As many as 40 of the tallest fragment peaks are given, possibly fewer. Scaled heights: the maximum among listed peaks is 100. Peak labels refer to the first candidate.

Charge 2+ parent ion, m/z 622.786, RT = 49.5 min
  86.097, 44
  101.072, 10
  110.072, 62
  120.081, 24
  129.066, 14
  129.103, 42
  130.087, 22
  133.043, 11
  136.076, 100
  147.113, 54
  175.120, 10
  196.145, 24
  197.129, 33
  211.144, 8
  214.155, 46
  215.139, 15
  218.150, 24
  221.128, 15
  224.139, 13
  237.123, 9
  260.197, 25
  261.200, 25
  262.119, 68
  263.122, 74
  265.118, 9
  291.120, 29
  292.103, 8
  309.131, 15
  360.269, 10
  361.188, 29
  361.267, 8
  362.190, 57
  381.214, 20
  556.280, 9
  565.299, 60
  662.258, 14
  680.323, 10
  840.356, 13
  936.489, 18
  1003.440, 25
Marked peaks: 147.11 y1 +K, 218.15 y2 +A, 381.21 y3 +Y, 565.30 y5 +PS, 680.32 y6 +D, 840.36 y7 +C[Carbamidomethyl], 129.10 y1-H2O, 130.09 y1-NH3, 224.14 b2-H2O, 662.26 b5-H2O, 101.07 a1, 214.16 a2, 86.10 immonium L/I, 133.04 immonium C(cam), 136.08 immonium Y
Peptide candidates:
* QIYC[Carbamidomethyl]DPSYAK (0.99)
PTMs: carbamidomethylation on C4
Matched intensity: 43%
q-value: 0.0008
Protein match: Rab GDP dissociation inhibitor (gdi-1, Q2V4S2)
Protein's organism: Caenorhabditis elegans

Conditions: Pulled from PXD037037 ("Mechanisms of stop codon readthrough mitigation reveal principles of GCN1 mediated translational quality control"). The study covers Caenorhabditis elegans and Homo sapiens. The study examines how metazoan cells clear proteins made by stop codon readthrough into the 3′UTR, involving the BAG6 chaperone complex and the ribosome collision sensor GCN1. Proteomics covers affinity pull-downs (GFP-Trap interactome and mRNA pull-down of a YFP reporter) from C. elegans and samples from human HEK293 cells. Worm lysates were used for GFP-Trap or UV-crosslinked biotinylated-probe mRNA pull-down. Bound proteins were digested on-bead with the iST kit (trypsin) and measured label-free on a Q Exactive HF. The proteins were cleaved with trypsin. The instrument in this experiment was Q Exactive HF; ions were fragmented by HCD.